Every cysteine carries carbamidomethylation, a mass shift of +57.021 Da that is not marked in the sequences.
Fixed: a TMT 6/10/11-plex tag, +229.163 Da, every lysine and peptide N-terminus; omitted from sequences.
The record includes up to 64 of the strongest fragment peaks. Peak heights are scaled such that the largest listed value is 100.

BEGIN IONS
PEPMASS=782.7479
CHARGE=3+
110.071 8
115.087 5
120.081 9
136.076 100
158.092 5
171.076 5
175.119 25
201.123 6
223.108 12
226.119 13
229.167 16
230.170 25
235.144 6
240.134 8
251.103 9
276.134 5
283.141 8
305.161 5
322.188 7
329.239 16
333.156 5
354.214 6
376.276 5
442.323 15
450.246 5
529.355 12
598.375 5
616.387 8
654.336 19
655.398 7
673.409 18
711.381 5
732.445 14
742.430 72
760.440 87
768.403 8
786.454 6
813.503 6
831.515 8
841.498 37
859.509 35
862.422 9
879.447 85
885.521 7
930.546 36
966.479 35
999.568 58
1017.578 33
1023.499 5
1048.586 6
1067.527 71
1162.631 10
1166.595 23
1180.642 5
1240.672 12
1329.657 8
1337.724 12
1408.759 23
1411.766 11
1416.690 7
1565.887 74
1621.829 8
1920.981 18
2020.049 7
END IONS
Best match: VISSGSVASYVTSPQGFQFR (confidence 99%)
Elemental formula: C103[13C]4H165N26[15N]O32 | Cleavages seen: 17 of 19 | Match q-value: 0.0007 | Source protein: Basement membrane-specific heparan sulfate proteoglycan core protein (HSPG2, P98160) | Protein positions: 168-187 | Taxon: Homo sapiens | Measured neutral mass: 2345.222 Da
Fragment matches:
mz,ion
120.081,immonium F
136.076,immonium Y
158.092,y1-NH3
175.119,y1
201.123,int IS
223.108,int SY-CO
226.119,int PQ
230.170,cleaved tag
251.103,int SY
276.134,int FQ
283.141,int PQG
305.161,y2-NH3
322.188,y2
329.239,b1
333.156,int QGF
442.323,b2
450.246,y3
529.355,b3
598.375,b4-H2O
616.387,b4
654.336,y5
655.398,b5-H2O
673.409,b5
732.445,a6
742.430,b6-H2O
760.440,b6
831.515,a7
841.498,b7-H2O
859.509,b7
862.422,y7-NH3
879.447,y7
930.546,b8
966.479,y8
999.568,b9-H2O
1017.578,b9
1067.527,y9
1162.631,b10-H2O
1166.595,y10
1180.642,b10
1329.657,y11
1416.690,y12

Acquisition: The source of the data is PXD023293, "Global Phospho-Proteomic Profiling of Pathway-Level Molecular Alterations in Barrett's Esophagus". The analysed material came from Homo sapiens. Digest: trypsin. Tandem mass spectra were obtained on Q Exactive HF-X. The software merged each recognised isotope cluster into one peak at charge 1.